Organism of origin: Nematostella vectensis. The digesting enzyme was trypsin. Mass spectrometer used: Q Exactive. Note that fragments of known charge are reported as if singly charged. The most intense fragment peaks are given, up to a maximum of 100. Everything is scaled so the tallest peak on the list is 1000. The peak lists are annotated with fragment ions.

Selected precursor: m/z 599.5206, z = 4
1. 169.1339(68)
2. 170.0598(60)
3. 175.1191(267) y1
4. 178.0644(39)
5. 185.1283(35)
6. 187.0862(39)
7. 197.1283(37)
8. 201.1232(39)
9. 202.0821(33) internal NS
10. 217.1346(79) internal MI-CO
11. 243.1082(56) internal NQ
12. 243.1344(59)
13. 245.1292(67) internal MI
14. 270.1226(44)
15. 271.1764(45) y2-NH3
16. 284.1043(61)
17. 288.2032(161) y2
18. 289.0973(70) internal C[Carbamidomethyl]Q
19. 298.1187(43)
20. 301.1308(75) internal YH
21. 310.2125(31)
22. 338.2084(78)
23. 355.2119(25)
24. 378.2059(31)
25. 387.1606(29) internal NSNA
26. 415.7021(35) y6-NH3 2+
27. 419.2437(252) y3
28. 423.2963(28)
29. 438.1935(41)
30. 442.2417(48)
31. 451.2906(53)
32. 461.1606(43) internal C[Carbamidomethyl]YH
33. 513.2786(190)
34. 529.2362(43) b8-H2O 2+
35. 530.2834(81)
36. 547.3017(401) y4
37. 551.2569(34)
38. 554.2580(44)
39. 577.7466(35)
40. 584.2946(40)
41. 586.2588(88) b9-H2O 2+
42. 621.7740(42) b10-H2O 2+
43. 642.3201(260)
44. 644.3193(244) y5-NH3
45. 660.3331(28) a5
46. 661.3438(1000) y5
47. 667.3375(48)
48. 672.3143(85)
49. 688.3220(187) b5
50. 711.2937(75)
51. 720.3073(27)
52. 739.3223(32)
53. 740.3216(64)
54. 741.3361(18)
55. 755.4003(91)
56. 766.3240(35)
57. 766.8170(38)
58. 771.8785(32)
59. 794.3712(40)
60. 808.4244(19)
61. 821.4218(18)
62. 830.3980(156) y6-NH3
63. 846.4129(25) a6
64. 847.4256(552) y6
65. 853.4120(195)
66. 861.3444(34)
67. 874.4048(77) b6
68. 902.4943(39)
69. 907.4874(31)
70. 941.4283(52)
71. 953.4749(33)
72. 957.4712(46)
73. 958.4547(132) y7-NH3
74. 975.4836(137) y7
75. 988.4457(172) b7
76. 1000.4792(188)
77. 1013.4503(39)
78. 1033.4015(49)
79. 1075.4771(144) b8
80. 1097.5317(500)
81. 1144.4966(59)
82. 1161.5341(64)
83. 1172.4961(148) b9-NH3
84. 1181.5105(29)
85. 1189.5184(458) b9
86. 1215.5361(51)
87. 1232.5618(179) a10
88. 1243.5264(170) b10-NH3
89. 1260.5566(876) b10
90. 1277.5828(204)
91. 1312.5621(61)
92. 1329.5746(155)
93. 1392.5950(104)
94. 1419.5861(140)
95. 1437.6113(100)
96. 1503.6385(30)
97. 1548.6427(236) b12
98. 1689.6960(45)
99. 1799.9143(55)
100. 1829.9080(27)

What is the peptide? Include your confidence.
KVC[Carbamidomethyl]YHWNSNAC[Carbamidomethyl]QWNQMIR
Est. probability: 0.99

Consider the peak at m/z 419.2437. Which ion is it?
The ion y3 accounts for m/z 419.2437: the last 3 residues (MIR), charge 1+.